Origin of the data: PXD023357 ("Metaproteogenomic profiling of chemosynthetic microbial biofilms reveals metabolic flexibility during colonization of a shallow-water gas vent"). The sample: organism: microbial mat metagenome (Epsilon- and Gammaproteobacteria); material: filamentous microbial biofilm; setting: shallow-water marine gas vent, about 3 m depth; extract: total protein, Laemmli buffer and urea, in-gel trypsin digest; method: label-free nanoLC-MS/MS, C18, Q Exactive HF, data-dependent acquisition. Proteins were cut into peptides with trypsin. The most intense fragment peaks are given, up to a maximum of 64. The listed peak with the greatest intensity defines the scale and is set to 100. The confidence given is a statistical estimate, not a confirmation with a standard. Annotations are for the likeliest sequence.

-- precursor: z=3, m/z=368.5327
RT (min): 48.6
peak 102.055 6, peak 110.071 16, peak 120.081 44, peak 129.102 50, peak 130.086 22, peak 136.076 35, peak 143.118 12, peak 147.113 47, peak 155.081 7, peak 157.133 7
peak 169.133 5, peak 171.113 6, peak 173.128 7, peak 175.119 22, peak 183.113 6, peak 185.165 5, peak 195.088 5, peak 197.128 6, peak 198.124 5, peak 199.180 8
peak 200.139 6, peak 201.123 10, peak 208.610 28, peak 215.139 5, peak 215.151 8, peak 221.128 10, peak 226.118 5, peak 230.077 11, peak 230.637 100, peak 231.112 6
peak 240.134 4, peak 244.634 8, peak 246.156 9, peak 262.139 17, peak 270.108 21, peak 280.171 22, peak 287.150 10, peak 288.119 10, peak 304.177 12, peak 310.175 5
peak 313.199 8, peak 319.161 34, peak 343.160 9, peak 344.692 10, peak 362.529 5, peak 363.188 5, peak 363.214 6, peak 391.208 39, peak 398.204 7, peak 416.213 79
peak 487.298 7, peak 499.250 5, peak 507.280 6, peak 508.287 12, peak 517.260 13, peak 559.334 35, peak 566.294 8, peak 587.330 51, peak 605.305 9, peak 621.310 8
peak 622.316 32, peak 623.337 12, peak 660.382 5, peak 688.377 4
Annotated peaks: 147.113 is y1 +K, 262.139 is y2 +D, 319.161 is y3 +G, 416.213 is y4 +P, 208.610 is y4 2+, 517.260 is y5 +T, 304.177 is b2 +FR, 391.208 is b3 +S, 244.634 is b4 2+ +P, 587.330 is b5 +V, 688.377 is b6 +T, 344.692 is b6 2+, 129.102 is y1-H2O, 130.086 is y1-NH3, 398.204 is y4-H2O, 499.250 is y5-H2O, 287.150 is b2-NH3, 363.214 is a3, 559.334 is a5, 660.382 is a6, 362.529 is p-H2O 3+, 155.081 is internal PG, 169.133 is internal PV-CO, 173.128 is internal VT-CO, 183.113 is internal VT-H2O, 197.128 is internal PV, 201.123 is internal VT, 270.108 is internal PGD, 120.081 is imm F
Sequences that fit:
* FRSPVTPGDK, 0.99
Calculated mass: 1102.5771 Da | Observed mass: 1102.576 Da | Order not fixed by the main ion series: F1-R2